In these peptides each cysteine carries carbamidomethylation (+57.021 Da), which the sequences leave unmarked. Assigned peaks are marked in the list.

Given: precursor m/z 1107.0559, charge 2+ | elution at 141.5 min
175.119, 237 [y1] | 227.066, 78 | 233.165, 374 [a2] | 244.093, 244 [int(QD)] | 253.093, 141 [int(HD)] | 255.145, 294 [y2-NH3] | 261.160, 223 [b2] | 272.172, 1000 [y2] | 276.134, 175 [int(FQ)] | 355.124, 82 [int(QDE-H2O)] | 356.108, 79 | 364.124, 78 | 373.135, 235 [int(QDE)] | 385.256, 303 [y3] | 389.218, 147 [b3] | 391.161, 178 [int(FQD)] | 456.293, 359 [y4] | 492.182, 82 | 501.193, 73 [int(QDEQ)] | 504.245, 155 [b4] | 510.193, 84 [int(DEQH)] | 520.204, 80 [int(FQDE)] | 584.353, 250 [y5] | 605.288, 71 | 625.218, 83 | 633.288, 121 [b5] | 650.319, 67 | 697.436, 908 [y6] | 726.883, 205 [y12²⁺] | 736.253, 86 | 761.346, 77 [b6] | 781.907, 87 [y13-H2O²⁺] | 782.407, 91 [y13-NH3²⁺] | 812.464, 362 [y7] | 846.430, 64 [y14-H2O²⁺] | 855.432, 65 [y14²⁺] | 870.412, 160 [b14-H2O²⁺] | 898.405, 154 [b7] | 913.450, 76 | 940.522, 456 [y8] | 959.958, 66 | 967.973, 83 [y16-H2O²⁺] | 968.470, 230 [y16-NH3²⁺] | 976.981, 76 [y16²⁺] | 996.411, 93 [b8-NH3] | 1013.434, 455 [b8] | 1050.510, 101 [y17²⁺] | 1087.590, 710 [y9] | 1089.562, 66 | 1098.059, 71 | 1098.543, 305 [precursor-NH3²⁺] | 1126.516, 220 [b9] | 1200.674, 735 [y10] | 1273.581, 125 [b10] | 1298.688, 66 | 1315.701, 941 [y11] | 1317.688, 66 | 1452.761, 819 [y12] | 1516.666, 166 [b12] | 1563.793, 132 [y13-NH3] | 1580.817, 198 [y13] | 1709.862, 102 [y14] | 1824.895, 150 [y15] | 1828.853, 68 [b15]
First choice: LFQDEQHDLFQDLQALPR, 0.99
Mods: none | Precursor mass error: +2.7 ppm | Measured neutral mass: 2212.097 Da | Stretches of unproven order: none

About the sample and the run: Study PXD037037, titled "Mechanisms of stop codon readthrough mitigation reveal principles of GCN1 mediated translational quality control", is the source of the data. Organisms in this study: Caenorhabditis elegans and Homo sapiens. Protease: trypsin. These are HCD spectra acquired on Q Exactive HF.